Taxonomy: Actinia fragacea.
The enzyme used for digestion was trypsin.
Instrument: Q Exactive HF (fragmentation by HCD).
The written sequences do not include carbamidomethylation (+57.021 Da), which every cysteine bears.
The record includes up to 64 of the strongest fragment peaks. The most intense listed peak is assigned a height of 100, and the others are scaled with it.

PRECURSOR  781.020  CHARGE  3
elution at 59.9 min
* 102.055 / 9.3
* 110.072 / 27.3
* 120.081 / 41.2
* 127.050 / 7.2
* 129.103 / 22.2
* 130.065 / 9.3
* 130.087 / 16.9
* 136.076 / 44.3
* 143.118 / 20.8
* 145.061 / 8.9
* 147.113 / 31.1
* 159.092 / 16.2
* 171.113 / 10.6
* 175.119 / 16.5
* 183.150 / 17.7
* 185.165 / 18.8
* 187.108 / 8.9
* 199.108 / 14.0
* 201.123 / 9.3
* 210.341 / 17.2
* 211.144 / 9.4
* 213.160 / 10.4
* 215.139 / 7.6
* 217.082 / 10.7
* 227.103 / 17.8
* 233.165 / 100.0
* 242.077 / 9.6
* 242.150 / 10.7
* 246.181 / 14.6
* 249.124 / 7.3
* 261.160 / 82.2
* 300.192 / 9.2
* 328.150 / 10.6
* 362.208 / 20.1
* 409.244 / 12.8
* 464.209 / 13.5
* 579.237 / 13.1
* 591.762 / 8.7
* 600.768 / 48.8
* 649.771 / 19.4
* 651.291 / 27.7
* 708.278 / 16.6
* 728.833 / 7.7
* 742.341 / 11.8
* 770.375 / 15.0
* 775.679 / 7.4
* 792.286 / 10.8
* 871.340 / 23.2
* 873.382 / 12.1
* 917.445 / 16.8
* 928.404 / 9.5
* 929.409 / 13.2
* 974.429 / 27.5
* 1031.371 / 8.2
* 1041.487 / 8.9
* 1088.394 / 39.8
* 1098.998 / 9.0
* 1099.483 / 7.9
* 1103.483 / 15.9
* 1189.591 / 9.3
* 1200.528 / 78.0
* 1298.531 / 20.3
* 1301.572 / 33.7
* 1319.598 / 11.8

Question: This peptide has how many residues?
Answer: It contains 19 residues.

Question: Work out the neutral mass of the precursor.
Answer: First m/z − 1.00728, then × 3: 2340.038 Da.

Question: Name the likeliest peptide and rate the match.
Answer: (carb)-TDGDDKPIHSEWFTMEYVK
Estimated probability: 90%

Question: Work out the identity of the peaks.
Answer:
- 136.08: Imm-Y
- 120.08: Imm-F
- 147.11: y1+
- 110.07: Imm-H
- 129.10: y1-H2O+
- 130.09: y1-NH3+
- 917.45: y7+
- 159.09: Imm-W
- 770.38: y6+
- 246.18: y2+
- 409.24: y3+
- 1319.60: y10+
- 242.08: b2-H2O+
- 102.06: Imm-E
- 1099.00: y18++
- 1041.49: y17++
- 145.06: b1+
- 728.83: y11++

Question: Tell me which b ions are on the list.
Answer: b1.

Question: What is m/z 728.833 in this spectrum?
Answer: mz=728.833; ion=y11++; description=the last 11 residues (HSEWFTMEYVK), charge 2+

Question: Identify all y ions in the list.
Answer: y1, y2, y3, y6, y7, y10, y11, y17 and y18.